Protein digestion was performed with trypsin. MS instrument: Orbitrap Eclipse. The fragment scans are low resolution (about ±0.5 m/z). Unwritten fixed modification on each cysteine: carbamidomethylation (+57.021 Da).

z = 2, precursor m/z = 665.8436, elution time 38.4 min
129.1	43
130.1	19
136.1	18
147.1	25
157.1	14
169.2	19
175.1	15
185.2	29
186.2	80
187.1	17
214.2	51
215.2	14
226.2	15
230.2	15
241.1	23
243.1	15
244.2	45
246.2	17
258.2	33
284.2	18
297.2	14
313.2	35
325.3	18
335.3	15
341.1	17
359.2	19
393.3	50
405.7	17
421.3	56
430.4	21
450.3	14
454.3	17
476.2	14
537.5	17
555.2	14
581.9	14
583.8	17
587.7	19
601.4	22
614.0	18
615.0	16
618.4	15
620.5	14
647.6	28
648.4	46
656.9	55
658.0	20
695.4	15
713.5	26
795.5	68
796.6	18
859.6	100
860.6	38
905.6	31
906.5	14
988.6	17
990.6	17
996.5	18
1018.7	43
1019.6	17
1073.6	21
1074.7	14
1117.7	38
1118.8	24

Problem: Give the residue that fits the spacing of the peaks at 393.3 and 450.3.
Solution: Gap of 57.0 observed, consistent with residue mass 57.0 for glycine (G).

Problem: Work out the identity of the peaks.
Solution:
y8	859.6
parent-H2O++	656.9
y3	393.3
b2	129.1
y8 13C	860.6
y8++	430.4
b4-H2O	325.3
b5-H2O	454.3
y9	988.6
y2	246.2
b3	230.2
y1	175.1
y1-H2O	157.1
y4	450.3

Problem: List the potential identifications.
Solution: GATLEPAQLGM(ox)AR, probability 90%